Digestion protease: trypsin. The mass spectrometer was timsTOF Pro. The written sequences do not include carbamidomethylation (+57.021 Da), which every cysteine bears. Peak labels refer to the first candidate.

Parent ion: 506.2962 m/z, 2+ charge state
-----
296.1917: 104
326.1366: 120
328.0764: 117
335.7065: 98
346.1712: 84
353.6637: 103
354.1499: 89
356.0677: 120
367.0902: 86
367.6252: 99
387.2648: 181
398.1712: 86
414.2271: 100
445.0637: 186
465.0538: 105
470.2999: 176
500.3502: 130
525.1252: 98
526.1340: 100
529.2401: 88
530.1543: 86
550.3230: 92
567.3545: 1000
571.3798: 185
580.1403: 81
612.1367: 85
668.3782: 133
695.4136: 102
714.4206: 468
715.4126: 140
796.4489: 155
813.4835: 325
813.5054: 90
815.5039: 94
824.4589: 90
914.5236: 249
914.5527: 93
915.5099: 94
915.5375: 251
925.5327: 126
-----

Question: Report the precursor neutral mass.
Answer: 1010.578 Da, obtained as 2 × (m/z − 1.00728).

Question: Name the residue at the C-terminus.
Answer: Arginine (R).

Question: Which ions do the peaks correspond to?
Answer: y4 = 470.2999, y5 +P = 567.3545, y6 +F = 714.4206, y7 +V = 813.5054, y8 +T = 914.5527, y5-NH3 = 550.3230, y7-NH3 = 796.4489, int PVV = 296.1917

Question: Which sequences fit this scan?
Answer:
  PTVFPVVPR [99%]